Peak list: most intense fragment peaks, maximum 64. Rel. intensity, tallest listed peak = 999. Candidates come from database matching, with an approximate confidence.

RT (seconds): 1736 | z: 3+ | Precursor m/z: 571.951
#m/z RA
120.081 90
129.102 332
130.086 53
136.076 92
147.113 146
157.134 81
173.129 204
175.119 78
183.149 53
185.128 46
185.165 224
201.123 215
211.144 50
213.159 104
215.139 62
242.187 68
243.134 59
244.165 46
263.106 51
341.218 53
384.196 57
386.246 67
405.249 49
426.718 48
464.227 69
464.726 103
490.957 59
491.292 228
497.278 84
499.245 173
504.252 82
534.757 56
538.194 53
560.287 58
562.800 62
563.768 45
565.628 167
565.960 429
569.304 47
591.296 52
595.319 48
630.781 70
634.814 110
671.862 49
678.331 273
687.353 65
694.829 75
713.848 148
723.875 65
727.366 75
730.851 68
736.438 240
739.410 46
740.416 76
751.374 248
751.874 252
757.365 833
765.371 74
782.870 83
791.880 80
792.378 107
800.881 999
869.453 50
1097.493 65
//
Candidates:
1) ISSASSLSRDDSSVFR - 0.99
Mods: none
Formula: C70H116N22O28
Explained intensity: 40%
Bonds covered: 9 of 15
Stretches of unproven order: S8-D11, S12-F15
Annotation: y1 = 175.119; y5 = 595.319; y9 2+ = 534.757; y10 2+ = 591.296; y11 2+ = 634.814; y12 2+ = 678.331; y13 2+ = 713.848; y14 2+ = 757.365; y15 2+ = 800.881; b2 = 201.123; y15-H2O 2+ = 791.880; a2 = 173.129; immonium F = 120.081; y15-H2O 2+ isotope = 792.378

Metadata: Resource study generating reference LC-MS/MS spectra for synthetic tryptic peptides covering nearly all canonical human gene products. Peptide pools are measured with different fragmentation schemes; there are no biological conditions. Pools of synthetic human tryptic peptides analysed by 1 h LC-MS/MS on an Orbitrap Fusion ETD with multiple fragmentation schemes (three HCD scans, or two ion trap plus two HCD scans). MS2 fragmentation method: HCD. The peptides are synthetic standards.